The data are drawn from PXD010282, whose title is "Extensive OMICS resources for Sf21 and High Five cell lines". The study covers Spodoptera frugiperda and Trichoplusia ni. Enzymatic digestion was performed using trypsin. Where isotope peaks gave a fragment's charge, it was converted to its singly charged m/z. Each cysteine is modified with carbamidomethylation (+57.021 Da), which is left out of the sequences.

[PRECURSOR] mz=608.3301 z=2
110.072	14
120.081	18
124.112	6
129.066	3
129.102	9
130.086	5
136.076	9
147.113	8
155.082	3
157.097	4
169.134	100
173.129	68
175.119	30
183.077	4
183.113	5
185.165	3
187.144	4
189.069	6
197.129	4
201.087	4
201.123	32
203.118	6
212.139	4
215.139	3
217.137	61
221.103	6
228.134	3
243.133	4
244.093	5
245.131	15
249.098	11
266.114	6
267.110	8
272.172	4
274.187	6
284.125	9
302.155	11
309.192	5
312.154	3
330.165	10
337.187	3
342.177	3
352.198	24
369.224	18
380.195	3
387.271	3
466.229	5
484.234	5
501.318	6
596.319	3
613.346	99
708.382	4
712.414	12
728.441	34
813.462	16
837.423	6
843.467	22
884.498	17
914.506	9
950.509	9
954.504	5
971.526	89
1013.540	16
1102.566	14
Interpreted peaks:
* 175.119 = y1
* 274.187 = y2
* 387.271 = y3
* 501.318 = y4
* 728.441 = y6
* 843.467 = y7
* 914.506 = y8
* 971.526 = y9
* 1102.566 = y10
* 245.131 = b2
* 302.155 = b3
* 954.504 = y9-NH3
* 217.137 = a2
* 244.093 = int(GAD)
* 342.177 = int(LNN)
Proposed sequence: LMGADLNNIVR
P(correct): 99%
Mods: none
Formula: C51H90N16O16S
Calculated mass: 1214.6441 Da
Precursor error: +1.2 ppm
Intensity explained: 33%
Cleavages seen: 9 of 10
Precursor neutral mass: 1214.646 Da